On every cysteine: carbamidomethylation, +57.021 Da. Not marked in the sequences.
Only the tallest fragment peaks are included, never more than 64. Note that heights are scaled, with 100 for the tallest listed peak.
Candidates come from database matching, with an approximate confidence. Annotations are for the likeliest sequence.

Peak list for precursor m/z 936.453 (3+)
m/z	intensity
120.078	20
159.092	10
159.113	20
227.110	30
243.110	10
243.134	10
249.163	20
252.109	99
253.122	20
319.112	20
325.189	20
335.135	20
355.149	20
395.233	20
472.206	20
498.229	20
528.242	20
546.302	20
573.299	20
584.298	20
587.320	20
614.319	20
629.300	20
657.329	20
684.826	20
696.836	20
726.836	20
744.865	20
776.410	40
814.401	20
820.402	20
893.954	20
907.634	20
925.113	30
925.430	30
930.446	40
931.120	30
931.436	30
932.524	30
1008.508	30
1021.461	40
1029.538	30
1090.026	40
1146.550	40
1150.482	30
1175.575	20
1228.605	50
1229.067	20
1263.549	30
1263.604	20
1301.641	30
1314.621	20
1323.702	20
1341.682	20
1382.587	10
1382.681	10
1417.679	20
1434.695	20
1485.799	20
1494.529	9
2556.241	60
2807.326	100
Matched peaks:
- 395.233: y3
- 657.329: y5
- 1021.461: y8
- 1263.604: y10
- 1090.026: y18++
- 1146.550: y19++
- 2556.241: y21
- 252.109: b2
- 629.300: b5
- 1301.641: b11
- 893.954: b15++
- 744.865: y12-H2O++
- 472.206: b8-NH3++
- 930.446: precursor-H2O+++
- 120.078: imm(F)
Leading candidate: NHTYLTTEEIVDKLESYNFDFTK 90%
Modified residues: none
Calculated mass: 2806.3338 Da
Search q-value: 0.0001
Precursor neutral mass: 2806.337 Da
Residues whose order the peaks leave open: N1-H2, T3-Y4, T6-V11, D12-K13, L14-E15, S16-N18, F19-D20, F21-K23

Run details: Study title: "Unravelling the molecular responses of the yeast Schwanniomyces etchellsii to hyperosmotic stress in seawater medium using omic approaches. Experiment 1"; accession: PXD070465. The sample: organism: Schwanniomyces etchellsii; strain: CECT 11406; material: yeast cells. Enzymatic digestion was performed using trypsin. Run on TripleTOF 6600+.